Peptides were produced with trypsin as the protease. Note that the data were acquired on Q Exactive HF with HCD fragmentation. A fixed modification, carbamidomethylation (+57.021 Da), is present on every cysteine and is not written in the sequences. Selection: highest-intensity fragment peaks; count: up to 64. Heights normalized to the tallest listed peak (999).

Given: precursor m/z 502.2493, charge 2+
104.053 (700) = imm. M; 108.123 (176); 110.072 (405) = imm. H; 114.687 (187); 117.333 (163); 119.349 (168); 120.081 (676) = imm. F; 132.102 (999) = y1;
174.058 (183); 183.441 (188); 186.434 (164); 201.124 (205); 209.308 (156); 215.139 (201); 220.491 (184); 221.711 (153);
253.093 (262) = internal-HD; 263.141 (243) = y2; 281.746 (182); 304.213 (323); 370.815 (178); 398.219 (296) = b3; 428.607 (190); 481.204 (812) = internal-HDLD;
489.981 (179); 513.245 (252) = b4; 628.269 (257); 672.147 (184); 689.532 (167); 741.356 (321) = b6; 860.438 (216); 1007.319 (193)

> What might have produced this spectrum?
{"IFHDLDML": "95%"}

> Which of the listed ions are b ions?
b3, b4 and b6.

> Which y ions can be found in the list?
y1 and y2.

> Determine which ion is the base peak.
m/z 132.102 corresponds to y1, i.e. the last residue (L), charge 1+.